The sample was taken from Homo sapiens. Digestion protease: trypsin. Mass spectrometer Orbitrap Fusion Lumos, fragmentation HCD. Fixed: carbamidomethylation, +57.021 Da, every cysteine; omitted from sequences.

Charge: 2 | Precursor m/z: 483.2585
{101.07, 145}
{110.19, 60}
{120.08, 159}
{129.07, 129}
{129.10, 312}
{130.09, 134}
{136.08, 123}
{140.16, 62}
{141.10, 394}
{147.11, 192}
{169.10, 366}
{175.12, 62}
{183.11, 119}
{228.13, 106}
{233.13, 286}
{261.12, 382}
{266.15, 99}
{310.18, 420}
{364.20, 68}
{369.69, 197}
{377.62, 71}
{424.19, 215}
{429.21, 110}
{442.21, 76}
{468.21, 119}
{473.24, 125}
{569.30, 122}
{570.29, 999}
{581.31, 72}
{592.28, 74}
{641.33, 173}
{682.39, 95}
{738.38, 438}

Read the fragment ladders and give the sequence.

The precursor, m/z 483.2585 with charge state 2+, has neutral mass 964.502 Da.

y series from the C-terminal end, starting value H2O + H+ (19.018):
y1 147.11: +128.09 = K
y2 310.18: +163.07 = Y
y3 473.24: +163.06 = Y
y4 570.29: +97.05 = P
y5 641.33: +71.04 = A
y6 738.38: +97.05 = P
MH+ - last y ion: 227.13 = possibly A + R, or L/I + N, or Q + V (order not shown)

Beginning at a proton (1.007), read the b ions from the N-terminus:
b? 129.07: +128.06 = possibly Q, or A + G (order not shown)
b? 228.13: +99.06 = V

Partial sequence: [128.06]VPAPYYK.

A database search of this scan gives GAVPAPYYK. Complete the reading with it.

128.06: GA, 128.059 by calculation
The whole peptide comes to 964.502 Da, against 964.502 measured.

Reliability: very strong
Annotated peaks:
a2	101.07
b2	129.07
y1-H2O	129.10
y1-NH3	130.09
imm(Y)	136.08
internal PA-CO	141.10
y1	147.11
internal PA	169.10
b3	228.13
internal PY-CO	233.13
internal PY	261.12
internal PAP	266.15
y2	310.18
y6²⁺	369.69
internal PYY	424.19
internal PAPY	429.21
y3	473.24
y4	570.29
internal PAPYY	592.28
y5	641.33
y6	738.38